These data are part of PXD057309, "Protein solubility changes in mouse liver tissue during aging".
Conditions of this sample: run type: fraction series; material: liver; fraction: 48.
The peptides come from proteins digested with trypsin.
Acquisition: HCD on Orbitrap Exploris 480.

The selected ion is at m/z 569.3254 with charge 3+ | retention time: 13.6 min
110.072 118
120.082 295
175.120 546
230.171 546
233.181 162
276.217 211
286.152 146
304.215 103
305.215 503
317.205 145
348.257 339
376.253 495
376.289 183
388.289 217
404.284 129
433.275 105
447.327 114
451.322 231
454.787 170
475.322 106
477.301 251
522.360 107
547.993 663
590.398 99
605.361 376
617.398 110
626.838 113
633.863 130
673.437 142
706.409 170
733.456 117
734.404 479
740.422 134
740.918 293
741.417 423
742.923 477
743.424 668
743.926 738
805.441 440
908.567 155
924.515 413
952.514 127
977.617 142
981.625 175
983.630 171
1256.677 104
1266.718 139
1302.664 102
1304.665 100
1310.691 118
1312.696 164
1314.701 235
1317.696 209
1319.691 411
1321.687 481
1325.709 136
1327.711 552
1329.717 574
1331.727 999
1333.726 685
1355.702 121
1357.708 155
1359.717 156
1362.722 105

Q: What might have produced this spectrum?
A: (tmtpro)-ATQEAFM(ox)K(tmtpro)R
Match probability: 0.99

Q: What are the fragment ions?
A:
- 120.082: immonium F
- 175.120: y_1
- 304.215: y_2++
- 305.215: intact tag
- 348.257: a_1
- 376.253: b_1
- 477.301: b_2
- 547.993: p-CH4SO+++
- 590.398: y_2-NH3
- 605.361: b_3
- 706.409: a_4
- 734.404: b_4
- 805.441: b_5
- 908.567: y_5-CH4SO
- 924.515: a_6
- 952.514: b_6
- 1266.718: y_8-CH4SO
- 1312.696: y_8-H2O

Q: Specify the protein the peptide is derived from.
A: Fructose-bisphosphate aldolase B (Aldob, Q91Y97), residues 323 to 331.

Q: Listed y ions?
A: y1 and y2.